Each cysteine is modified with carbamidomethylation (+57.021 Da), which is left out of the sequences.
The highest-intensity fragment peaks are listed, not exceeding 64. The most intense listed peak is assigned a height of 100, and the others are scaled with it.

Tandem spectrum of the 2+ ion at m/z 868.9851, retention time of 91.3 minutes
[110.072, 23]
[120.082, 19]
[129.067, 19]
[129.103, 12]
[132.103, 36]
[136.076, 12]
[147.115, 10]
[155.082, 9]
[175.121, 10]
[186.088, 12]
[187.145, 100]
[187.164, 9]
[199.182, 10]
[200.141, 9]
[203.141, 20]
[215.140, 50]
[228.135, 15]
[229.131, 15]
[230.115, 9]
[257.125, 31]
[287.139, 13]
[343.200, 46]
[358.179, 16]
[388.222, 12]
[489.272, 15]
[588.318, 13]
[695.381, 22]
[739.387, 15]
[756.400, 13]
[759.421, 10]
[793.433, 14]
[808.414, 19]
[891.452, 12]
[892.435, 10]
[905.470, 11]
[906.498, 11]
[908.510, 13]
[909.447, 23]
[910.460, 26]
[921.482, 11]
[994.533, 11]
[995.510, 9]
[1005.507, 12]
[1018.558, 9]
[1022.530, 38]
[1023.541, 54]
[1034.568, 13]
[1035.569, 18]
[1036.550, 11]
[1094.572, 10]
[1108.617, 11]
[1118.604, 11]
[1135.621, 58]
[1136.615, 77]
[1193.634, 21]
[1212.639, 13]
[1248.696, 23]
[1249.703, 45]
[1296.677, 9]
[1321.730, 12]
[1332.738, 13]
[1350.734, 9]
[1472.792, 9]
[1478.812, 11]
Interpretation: TIQVENSHLILTGAGAL
Estimated probability: 99%
Runners-up: none close
Elemental formula: C76H129N21O25 | Calculated monoisotopic mass: 1735.9468 Da | Intensity explained: 53% | Backbone bonds with an ion: 9 of 16 | Source protein: Acetyl-CoA carboxylase 1 (ACACA, Q13085) | Protein positions: 1838-1854 | Precursor neutral mass: 1735.956 Da | Termini: one end was not made by the enzyme | Order not fixed by the main ion series: T1-I2, V4-H8, G13-G15
Peak identities: 187.15 [a(2)]; 1136.62 [b(10) M+1]; 1135.62 [b(10)]; 215.14 [b(2)]; 343.20 [b(3)]; 1022.53 [b(9)]; 132.10 [y(1)]; 257.13 [internal-GAGA]; 110.07 [immonium H]; 909.45 [b(8)]; 1248.70 [b(11)]; 695.38 [b(13)-NH3²⁺]; 203.14 [y(2)]; 489.27 [y(6)]; 287.14 [internal-TGAG]; 1332.74 [b(12)-NH3]; 1005.51 [b(9)-NH3]; 388.22 [y(5)]; 186.09 [internal-GAG]; 1118.60 [b(10)-NH3]; 994.53 [a(9)]; 892.44 [b(8)-NH3]; 230.12 [internal-TGA]

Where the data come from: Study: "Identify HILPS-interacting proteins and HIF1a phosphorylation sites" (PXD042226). Sample from Homo sapiens. The sample: material: RNA pull-down eluate; treatment: bait: biotinylated antisense HILPS RNA (control). Digest: trypsin. The measurements used Q Exactive as the mass spectrometer and HCD for fragmentation.